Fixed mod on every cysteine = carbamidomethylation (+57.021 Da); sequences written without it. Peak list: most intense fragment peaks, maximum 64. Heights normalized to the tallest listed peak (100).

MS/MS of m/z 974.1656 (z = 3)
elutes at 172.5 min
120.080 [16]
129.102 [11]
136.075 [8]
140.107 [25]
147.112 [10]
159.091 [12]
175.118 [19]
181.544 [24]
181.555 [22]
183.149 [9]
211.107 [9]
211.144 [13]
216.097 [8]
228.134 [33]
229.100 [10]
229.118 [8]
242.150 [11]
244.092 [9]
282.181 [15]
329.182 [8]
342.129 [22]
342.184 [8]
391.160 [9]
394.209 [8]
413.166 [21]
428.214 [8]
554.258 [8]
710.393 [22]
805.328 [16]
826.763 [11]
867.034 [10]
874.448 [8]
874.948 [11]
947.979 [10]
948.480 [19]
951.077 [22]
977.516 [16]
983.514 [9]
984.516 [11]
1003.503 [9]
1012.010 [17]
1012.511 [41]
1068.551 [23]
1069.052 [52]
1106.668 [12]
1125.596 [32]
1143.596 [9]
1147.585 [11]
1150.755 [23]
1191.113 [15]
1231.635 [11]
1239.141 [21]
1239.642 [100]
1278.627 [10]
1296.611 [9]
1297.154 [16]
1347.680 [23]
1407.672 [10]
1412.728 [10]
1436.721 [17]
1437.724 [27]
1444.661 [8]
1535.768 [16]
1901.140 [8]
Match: LNTDPMLLQFFK(prop)SQGYRDGPGNPLR (very low, 30%); else other (medium, 70%)
Fragment matches:
120.080 [16] (F immonium)
129.102 [11] (?)
136.075 [8] (Y immonium)
140.107 [25] (?)
147.112 [10] (?)
159.091 [12] (?)
175.118 [19] (y1)
181.544 [24] (?)
181.555 [22] (?)
183.149 [9] (?)
211.107 [9] (b2-NH3)
211.144 [13] (?)
216.097 [8] (?)
228.134 [33] (b2)
229.100 [10] (?)
229.118 [8] (?)
242.150 [11] (?)
244.092 [9] (?)
282.181 [15] (?)
329.182 [8] (b3)
342.129 [22] (?)
342.184 [8] (?)
391.160 [9] (?)
394.209 [8] (?)
413.166 [21] (?)
428.214 [8] (?)
554.258 [8] (?)
710.393 [22] (y7)
805.328 [16] (?)
826.763 [11] (?)
867.034 [10] (?)
874.448 [8] (y15++)
874.948 [11] (y15++ isotope)
947.979 [10] (y16++)
948.480 [19] (y16++ isotope)
951.077 [22] (?)
977.516 [16] (?)
983.514 [9] (?)
984.516 [11] (?)
1003.503 [9] (y17-NH3++)
1012.010 [17] (y17++)
1012.511 [41] (?)
1068.551 [23] (y18++)
1069.052 [52] (y18++ isotope)
1106.668 [12] (?)
1125.596 [32] (?)
1143.596 [9] (?)
1147.585 [11] (?)
1150.755 [23] (?)
1191.113 [15] (?)
1231.635 [11] (?)
1239.141 [21] (y21++)
1239.642 [100] (?)
1278.627 [10] (?)
1296.611 [9] (?)
1297.154 [16] (?)
1347.680 [23] (?)
1407.672 [10] (?)
1412.728 [10] (?)
1436.721 [17] (?)
1437.724 [27] (?)
1444.661 [8] (?)
1535.768 [16] (?)
1901.140 [8] (?)

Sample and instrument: The study covers Escherichia coli and Homo sapiens. Sample conditions: strain: A549; material: cells; treatment: 4% formaldehyde fixation; dose: 1 mM labeling reagent; time: 30 min labeling; medium: Ham's F-12K with 10% FBS. The protein sample was treated with trypsin for digestion. Fragmentation: HCD; instrument: Orbitrap Eclipse.